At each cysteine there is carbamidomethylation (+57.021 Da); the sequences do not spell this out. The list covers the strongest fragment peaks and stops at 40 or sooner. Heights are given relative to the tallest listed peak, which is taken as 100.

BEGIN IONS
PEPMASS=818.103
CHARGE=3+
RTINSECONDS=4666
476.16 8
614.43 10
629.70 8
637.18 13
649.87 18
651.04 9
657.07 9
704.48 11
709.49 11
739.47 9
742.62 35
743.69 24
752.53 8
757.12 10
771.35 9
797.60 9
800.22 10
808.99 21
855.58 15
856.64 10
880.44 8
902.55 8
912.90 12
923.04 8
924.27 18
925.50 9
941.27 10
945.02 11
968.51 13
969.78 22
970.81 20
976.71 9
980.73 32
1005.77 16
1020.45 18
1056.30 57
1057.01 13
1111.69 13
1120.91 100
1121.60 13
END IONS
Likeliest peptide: VIETADIIIWASSLVHPDM(+15.99)VAR (0.99)
PTMs: oxidation on M19
Intensity explained: 55%
Protein: Tetrapyrrole methylase, putative precorrin-3 methylase, CbiF (H641_08797, U1GEG9)
Protein's organism: Cutibacterium granulosum
Order not fixed by the main ion series: V1-I2, A5-D6, S13-L14, V15-H16, P17-D18, M19-R22
Explained peaks: y20(2+) = 1120.91 | y19(2+) = 1056.30 | b7 = 742.62 | b18(2+) = 980.73 | y12(2+) = 649.87 | y18(2+) = 1005.77 | b8 = 855.58 | b9 = 968.51 | y16(2+) = 912.90 | y6 = 704.48 | b14(2+) = 757.12 | y11(2+) = 614.43 | b8 M+1 = 856.64 | b12(2+) = 657.07 | b15-H2O(2+) = 797.60 | b6 = 629.70

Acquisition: The origin of the sample is Cutibacterium granulosum DSM 20700. The protease used was trypsin. Acquisition details: instrument Orbitrap Fusion Lumos, fragmentation CID. Fragment tolerance: 0.5 m/z.